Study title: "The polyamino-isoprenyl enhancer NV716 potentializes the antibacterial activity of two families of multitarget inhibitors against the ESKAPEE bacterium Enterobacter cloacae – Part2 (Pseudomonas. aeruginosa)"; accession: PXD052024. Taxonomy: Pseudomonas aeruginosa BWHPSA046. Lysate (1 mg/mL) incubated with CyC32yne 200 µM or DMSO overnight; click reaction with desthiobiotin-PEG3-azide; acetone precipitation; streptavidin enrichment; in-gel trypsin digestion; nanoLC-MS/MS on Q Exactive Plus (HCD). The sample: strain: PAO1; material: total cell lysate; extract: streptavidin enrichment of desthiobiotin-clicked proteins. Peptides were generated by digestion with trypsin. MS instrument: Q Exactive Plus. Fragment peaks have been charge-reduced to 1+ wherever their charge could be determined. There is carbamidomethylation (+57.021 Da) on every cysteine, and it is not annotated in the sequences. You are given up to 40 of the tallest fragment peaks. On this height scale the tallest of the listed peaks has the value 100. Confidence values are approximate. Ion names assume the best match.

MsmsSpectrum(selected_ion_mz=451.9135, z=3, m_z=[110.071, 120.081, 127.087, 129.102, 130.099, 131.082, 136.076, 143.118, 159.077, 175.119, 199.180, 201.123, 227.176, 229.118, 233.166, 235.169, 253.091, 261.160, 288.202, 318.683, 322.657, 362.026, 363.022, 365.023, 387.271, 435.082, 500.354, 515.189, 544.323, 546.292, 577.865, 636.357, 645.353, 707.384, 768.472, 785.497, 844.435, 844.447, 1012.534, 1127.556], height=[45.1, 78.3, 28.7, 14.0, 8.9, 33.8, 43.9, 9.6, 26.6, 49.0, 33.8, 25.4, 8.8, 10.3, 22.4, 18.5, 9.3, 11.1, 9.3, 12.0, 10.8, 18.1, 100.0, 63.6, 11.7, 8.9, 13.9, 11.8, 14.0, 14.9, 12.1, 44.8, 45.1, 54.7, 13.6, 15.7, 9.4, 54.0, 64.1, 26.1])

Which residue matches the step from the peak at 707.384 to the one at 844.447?
gap=137.063; residue=histidine (H); residue mass=137.059

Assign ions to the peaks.
y1 +R: 175.119
y5: 544.323
y6 +Y: 707.384
y7 +H: 844.447
y9 +PA: 1012.534
y10 +D: 1127.556
b2 +LL: 227.176
a2: 199.180
Imm-H: 110.071
Imm-Y: 136.076

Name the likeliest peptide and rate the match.
LLDPAHYLGQAR, confident, 99%

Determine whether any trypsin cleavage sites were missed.
No.

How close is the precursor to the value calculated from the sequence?
The calculated value is m/z 451.9140, and the resulting error is -1.0 ppm.

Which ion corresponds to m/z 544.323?
m/z 544.323 = y5; the last 5 residues (LGQAR), charge 1+.